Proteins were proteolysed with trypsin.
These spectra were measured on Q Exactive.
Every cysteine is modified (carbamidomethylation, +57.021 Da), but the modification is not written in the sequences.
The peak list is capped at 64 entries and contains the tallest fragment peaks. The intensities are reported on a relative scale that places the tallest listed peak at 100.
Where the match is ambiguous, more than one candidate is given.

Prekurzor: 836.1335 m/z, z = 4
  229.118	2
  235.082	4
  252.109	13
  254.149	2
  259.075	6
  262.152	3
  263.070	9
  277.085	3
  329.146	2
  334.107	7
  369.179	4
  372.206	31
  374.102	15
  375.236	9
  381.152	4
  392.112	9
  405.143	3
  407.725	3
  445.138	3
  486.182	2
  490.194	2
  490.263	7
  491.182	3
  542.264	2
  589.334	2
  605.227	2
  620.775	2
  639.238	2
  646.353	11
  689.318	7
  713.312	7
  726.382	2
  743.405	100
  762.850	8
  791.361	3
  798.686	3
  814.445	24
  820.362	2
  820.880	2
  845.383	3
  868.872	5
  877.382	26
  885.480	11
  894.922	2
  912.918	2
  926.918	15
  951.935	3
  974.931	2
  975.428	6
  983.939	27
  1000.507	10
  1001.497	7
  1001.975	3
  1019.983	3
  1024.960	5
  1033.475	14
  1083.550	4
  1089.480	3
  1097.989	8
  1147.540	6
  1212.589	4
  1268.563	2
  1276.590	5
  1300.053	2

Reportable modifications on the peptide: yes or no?
Yes: oxidation on M6 and oxidation on M21.

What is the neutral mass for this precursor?
By the relation M = (m/z − 1.00728) × 4, M is 3340.505 Da.

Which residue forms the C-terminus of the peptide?
It is arginine (R).

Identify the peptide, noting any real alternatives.
* NHEEEM(ox)NALRGQVGGDVNVEM(ox)DAAPGVDLSR [0.99]

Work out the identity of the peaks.
y2 +SR = 262.152 | y3 +L = 375.236 | y4 +D = 490.263 | y5 +V = 589.334 | y6 +G = 646.353 | y7 +P = 743.405 | y7++ = 372.206 | y8 +A = 814.445 | y8++ = 407.725 | y9 +A = 885.480 | y10 +D = 1000.507 | y11 +M(ox) = 1147.540 | y12 +E = 1276.590 | b2 +NH = 252.109 | b3 +E = 381.152 | b5 +EE = 639.238 | b8++ +M(ox)NA = 486.182 | b10++ +LR = 620.775 | b12++ +GQ = 713.312 | b13++ +V = 762.850 | b14++ +G = 791.361 | b16++ +GD = 877.382 | b17++ +V = 926.918 | b18++ +N = 983.939 | b19++ +V = 1033.475 | b19+++ = 689.318 | b20++ +E = 1097.989 | b24++ = 1300.053 | y7-NH3 = 726.382 | y11-CH4SO = 1083.550 | y12-CH4SO = 1212.589 | b2-NH3 = 235.082 | b16-NH3++ = 868.872 | b18-H2O++ = 974.931 | b18-NH3++ = 975.428 | b19-NH3++ = 1024.960 | b20-NH3++ = 1089.480 | int. VE = 229.118 | int. PGV = 254.149 | int. EM(ox)-H2O = 259.075 | int. M(ox)D = 263.070 | int. EM(ox) = 277.085 | int. DVN = 329.146 | int. M(ox)DA = 334.107 | int. PGVD = 369.179 | int. EM(ox)D-H2O = 374.102 | int. EM(ox)D = 392.112 | int. M(ox)DAA = 405.143 | int. NVEM(ox) = 490.194 | int. VEM(ox)D = 491.182

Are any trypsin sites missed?
1 in total, after R10.

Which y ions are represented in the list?
y2, y3, y4, y5, y6, y7, y8, y9, y10, y11 and y12.